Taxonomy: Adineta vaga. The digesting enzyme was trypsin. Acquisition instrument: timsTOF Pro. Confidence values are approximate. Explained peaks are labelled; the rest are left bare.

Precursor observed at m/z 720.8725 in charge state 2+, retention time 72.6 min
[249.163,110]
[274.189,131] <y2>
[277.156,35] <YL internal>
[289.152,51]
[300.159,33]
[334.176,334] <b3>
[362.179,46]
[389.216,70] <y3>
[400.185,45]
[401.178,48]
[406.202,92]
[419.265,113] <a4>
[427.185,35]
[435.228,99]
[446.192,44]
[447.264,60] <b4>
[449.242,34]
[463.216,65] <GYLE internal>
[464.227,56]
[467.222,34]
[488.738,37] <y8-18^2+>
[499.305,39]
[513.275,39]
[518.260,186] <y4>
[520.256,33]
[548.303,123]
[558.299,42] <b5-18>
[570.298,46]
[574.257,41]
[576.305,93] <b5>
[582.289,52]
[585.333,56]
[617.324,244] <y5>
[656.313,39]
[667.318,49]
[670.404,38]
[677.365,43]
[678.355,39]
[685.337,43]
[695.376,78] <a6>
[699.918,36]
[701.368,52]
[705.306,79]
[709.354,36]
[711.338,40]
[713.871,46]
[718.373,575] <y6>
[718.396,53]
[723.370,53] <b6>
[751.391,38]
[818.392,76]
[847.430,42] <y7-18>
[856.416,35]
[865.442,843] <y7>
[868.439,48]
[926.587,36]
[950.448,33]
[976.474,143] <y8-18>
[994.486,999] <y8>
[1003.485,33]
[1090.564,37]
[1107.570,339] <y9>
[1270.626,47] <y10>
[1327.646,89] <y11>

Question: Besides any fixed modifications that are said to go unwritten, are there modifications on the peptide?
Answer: No, none to report.

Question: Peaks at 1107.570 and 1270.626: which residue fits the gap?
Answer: The distance between the peaks is 163.056, which fits the residue mass of tyrosine (Y), 163.063.

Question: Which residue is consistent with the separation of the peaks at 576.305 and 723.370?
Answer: Difference 147.065, in line with phenylalanine (F) (residue mass 147.068).

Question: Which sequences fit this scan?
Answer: LGYLEFTVEDVR (confidence 0.99)

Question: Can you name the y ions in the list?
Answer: y2, y3, y4, y5, y6, y7, y8, y9, y10 and y11.